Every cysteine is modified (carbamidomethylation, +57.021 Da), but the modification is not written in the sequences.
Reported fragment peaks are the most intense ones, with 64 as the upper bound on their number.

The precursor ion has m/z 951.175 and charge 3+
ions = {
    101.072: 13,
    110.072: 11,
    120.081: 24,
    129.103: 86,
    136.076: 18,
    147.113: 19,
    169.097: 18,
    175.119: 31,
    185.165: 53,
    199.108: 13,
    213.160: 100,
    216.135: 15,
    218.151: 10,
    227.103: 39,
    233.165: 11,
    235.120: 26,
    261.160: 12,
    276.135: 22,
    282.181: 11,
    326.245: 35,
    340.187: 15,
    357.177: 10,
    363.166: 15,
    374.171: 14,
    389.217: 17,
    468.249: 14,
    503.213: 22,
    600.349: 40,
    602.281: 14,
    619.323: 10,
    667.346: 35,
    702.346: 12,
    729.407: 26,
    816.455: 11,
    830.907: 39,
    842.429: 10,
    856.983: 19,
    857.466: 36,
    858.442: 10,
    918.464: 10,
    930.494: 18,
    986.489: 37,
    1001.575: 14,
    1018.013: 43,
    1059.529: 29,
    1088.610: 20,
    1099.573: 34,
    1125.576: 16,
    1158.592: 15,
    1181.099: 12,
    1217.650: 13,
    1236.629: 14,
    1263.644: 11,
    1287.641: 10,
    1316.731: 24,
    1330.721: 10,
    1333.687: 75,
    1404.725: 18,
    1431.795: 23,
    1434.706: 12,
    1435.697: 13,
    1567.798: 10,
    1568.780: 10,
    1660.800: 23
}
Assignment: IVIFQSKPEIQYAPHLEQEPTNLR isolated at M+1
Confidence in the match: moderate
Other possibilities: IVIFQ(deam)SKPEIQYAPHLEQEPTNLR (very weak)
A deamidated peptide is hard to tell from a heavier isotope of the unmodified one.
Observed mass: 2850.503 Da (M+1 peak)
Fragment annotation for the first candidate:
101.072: immonium Q
110.072: immonium H
120.081: immonium F
136.076: immonium Y
169.097: int(AP)
175.119: y1
185.165: a2
199.108: int(PT)
213.160: b2
216.135: int(SK)
227.103: int(PE)
233.165: int(IF-CO)
235.120: int(PH)
261.160: int(IF)
276.135: int(FQ)
326.245: b3
340.187: int(PEI)
363.166: int(FQS)
389.217: int(IFQ)
468.249: int(PEIQ)
600.349: y5
667.346: y11++
702.346: int(PEIQYA)
842.429: y21+++
986.489: y8
1018.013: y17++
1099.573: y9
1125.576: y19++
1181.099: y20-NH3++
1236.629: y10
1333.687: y11
1404.725: y12
1567.798: y13

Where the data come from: Material from Homo sapiens was analysed. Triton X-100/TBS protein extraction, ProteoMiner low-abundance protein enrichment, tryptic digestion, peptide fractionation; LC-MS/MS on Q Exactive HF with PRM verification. Digestion was done with trypsin. Fragmentation type: HCD.